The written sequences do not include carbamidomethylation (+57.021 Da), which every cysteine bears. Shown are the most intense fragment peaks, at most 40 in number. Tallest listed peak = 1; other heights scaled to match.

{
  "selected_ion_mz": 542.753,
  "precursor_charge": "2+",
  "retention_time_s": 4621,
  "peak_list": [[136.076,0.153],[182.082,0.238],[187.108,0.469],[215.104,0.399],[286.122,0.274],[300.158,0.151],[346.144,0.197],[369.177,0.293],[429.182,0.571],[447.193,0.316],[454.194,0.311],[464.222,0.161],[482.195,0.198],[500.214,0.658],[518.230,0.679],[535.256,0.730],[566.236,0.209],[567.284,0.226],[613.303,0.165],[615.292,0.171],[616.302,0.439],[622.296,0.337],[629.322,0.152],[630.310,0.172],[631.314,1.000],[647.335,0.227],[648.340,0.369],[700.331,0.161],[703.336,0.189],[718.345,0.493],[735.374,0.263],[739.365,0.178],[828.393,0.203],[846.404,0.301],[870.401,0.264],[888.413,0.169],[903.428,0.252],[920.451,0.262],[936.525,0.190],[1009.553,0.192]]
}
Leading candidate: DVMTALSQGY
How sure: confident, 99%
Also possible: none
Modifications: none
Monoisotopic mass: 1083.4907 Da
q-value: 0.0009
Source protein: Tyrosine-protein kinase Lyn (LYN, P07948)
Protein positions: 451-460
Taxon: Homo sapiens
Neutral mass: 1083.491 Da
Fragment matches: 136.08 = immonium Y, 182.08 = y1, 187.11 = a2, 215.10 = b2, 346.14 = b3, 429.18 = b4-18, 447.19 = b4, 454.19 = y4, 464.22 = c4, 500.21 = b5-18, 518.23 = b5, 535.26 = c5, 567.28 = y5, 613.30 = b6-18, 622.30 = z6, 631.31 = b6, 647.34 = c6-1, 648.34 = c6, 700.33 = b7-18, 718.35 = b7, 735.37 = c7, 739.37 = y7, 828.39 = b8-18, 846.40 = b8, 870.40 = y8, 903.43 = b9, 920.45 = c9

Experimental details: The biological material was derived from Homo sapiens. Digestion enzyme: none used. MS2 spectra: EThcD, acquired on Orbitrap Fusion Lumos.